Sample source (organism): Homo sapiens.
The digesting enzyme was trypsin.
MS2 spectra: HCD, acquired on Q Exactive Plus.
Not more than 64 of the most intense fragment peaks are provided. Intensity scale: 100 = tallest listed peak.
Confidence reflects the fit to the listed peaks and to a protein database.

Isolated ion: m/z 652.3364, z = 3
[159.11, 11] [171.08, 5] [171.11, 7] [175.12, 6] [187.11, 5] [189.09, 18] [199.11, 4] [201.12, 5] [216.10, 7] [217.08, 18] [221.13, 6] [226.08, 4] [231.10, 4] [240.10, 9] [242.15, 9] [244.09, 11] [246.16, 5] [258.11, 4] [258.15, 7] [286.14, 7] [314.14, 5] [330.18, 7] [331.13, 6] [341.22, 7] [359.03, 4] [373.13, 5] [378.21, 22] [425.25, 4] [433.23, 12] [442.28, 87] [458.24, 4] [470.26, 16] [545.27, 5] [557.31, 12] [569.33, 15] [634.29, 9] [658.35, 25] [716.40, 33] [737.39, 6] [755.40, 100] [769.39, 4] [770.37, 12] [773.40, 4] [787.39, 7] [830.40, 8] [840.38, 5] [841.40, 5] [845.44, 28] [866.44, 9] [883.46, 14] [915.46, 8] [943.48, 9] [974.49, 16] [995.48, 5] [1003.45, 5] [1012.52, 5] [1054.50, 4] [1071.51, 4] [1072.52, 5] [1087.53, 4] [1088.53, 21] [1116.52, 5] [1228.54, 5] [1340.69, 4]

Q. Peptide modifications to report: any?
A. Yes, a diglycine remnant of ubiquitin on K5.

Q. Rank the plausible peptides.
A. DGISK[+114.0429]SAGLEQPTDPVAR [very strong, 99%]

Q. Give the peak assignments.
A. 171.11 int GI, 175.12 y1, 189.09 int TD-CO, 199.11 int PT, 201.12 int IS, 216.10 int SAG, 217.08 int TD, 242.15 int AGL, 246.16 y2, 258.15 a3, 286.14 b3, 314.14 int PTD, 330.18 int SK[+114.0429], 378.21 y7 2+, 425.25 y4-NH3, 433.23 y8-H2O 2+, 442.28 y4, 557.31 y5, 658.35 y6, 737.39 y7-H2O, 755.40 y7, 830.40 b8, 866.44 y8-NH3, 883.46 y8, 943.48 b9, 995.48 y9-NH3, 1072.52 b10, 1340.69 y13

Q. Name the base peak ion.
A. Peak m/z 755.40 -> y7: the last 7 residues (PTDPVAR), charge 1+.